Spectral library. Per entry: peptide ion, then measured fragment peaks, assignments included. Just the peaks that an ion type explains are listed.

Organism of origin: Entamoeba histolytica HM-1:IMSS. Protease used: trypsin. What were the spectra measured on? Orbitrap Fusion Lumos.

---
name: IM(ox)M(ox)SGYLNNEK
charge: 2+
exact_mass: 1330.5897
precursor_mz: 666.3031
x: [147.113, 197.129, 258.145, 261.127, 276.155, 295.078, 390.199, 487.215, 504.242, 577.760, 609.760, 617.327, 634.302, 780.389, 837.410, 907.419, 924.442, 1007.477, 1071.475]
rel: [50, 31, 22, 77, 16, 30, 34, 20, 66, 22, 41, 53, 38, 21, 61, 14, 100, 98, 81]
ion: ["y(1)", "b(2)-CH4SO", "y(2)-H2O", "b(2)", "y(2)", "internal M(ox)M(ox)", "y(3)", "y(4)-NH3", "y(4)", "y(10)-CH4SO(2+)", "y(10)(2+)", "y(5)", "prec-CH4SO(2+)", "y(6)", "y(7)", "y(8)-NH3", "y(8)", "y(9)-CH4SO", "y(9)"]
Estimated confidence: very high, 99%

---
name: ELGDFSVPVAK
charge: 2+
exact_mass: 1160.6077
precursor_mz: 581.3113
x: [129.102, 130.086, 147.113, 169.133, 173.056, 197.128, 200.139, 201.123, 215.139, 218.150, 225.123, 235.108, 243.134, 268.165, 317.218, 397.172, 414.271, 513.339, 600.371, 747.438, 862.470, 919.488]
rel: [26, 15, 25, 7, 5, 40, 6, 6, 73, 31, 25, 8, 9, 12, 4, 22, 100, 12, 27, 19, 6, 28]
ion: ["y(1)-H2O", "y(1)-NH3", "y(1)", "internal VP-CO", "internal GD", "internal VP", "y(2)-H2O", "y(2)-NH3", "a(2)", "y(2)", "b(2)-H2O", "internal FS", "b(2)", "internal PVA", "y(3)", "b(4)-H2O", "y(4)", "y(5)", "y(6)", "y(7)", "y(8)", "y(9)"]
Estimated confidence: very high, 99%

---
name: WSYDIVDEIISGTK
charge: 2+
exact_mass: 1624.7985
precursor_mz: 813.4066
x: [159.092, 201.123, 246.124, 248.161, 256.108, 274.119, 279.097, 305.182, 344.145, 358.161, 366.130, 392.213, 419.171, 457.229, 505.298, 552.209, 618.382, 665.293, 747.424, 862.451, 943.505, 961.518, 1074.603, 1189.631, 1352.694, 1439.727]
rel: [100, 7, 15, 5, 15, 25, 10, 11, 7, 7, 15, 40, 9, 10, 26, 16, 12, 6, 19, 52, 5, 80, 29, 33, 34, 26]
ion: ["Imm-W", "internal IS", "a(2)", "y(2)", "b(2)-H2O", "b(2)", "internal YD", "y(3)", "internal VDE", "internal DEI", "internal SYD", "y(4)", "b(3)-H2O", "internal IVDE", "y(5)", "b(4)", "y(6)", "b(5)", "y(7)", "y(8)", "y(9)-H2O", "y(9)", "y(10)", "y(11)", "y(12)", "y(13)"]
Estimated confidence: very high, 99%

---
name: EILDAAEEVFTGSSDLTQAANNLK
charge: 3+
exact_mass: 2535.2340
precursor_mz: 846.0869
x: [201.087, 201.123, 215.139, 225.124, 229.118, 243.134, 260.196, 374.239, 429.198, 453.234, 488.282, 524.271, 542.285, 559.319, 595.307, 613.321, 630.357, 741.386, 758.413, 859.462, 871.404, 970.473, 972.552, 1087.577, 1174.605, 1261.642, 1318.661, 1419.705, 1566.766]
rel: [15, 21, 100, 13, 33, 49, 17, 28, 16, 30, 44, 27, 13, 62, 15, 28, 73, 29, 45, 90, 42, 31, 25, 26, 29, 17, 43, 25, 19]
ion: ["internal AE", "internal LD-CO", "a(2)", "b(2)-H2O", "internal LD", "b(2)", "y(2)", "y(3)", "internal AEEV", "b(4)-H2O", "y(4)", "b(5)-H2O", "b(5)", "y(5)", "b(6)-H2O", "b(6)", "y(6)", "y(7)-NH3", "y(7)", "y(8)", "b(8)", "b(9)", "y(9)", "y(10)", "y(11)", "y(12)", "y(13)", "y(14)", "y(15)"]
Estimated confidence: very high, 99%

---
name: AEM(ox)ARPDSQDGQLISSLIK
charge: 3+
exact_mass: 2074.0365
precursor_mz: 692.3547
x: [173.092, 201.087, 201.123, 216.098, 260.197, 270.145, 288.155, 401.239, 460.313, 547.345, 575.261, 660.429, 773.512, 787.340, 874.365, 901.571, 958.595, 1002.424, 1073.619, 1117.460, 1174.478, 1302.537]
rel: [72, 58, 16, 17, 41, 22, 16, 20, 17, 80, 46, 100, 83, 19, 18, 16, 31, 20, 28, 18, 19, 18]
ion: ["a(2)", "b(2)", "internal IS", "internal SQ", "y(2)", "internal ISS-H2O", "internal ISS", "internal LISS", "y(4)", "y(5)", "b(5)", "y(6)", "y(7)", "b(7)", "b(8)", "y(8)", "y(9)", "b(9)", "y(10)", "b(10)", "b(11)", "b(12)"]
Estimated confidence: very high, 99%